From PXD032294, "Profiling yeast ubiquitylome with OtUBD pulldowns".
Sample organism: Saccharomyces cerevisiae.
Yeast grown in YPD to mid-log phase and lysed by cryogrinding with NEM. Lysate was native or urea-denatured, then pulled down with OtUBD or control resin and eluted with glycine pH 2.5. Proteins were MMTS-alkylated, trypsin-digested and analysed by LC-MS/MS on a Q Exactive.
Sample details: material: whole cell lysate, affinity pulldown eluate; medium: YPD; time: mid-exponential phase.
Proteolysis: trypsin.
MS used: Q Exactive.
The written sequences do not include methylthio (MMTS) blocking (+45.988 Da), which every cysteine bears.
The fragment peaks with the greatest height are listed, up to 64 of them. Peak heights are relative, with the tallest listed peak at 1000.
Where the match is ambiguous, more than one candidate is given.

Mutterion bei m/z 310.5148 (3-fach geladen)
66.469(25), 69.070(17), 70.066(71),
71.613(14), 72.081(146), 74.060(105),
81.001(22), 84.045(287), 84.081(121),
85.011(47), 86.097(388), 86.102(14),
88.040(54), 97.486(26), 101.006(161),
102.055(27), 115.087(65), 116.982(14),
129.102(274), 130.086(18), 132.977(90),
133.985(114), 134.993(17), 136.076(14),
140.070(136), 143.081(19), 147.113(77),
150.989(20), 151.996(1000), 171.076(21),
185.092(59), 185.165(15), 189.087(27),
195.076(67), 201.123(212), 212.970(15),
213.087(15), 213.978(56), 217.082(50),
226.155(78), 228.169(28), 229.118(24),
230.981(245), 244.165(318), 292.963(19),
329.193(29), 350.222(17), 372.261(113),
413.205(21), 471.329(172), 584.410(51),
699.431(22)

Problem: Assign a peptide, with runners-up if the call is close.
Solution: ETDIVKPK 0.99

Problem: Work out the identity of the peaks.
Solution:
70.066: imm. P
72.081: imm. V
74.060: y1^2
84.045: imm. E-H2O
84.081: imm. K-NH3
86.097: imm. L/I
88.040: imm. D
102.055: a1
129.102: y1-H2O
130.086: y1-NH3
147.113: y1
213.087: b2-H2O
226.155: y2-H2O
244.165: y2
350.222: y6^2
372.261: y3
471.329: y4
584.410: y5
699.431: y6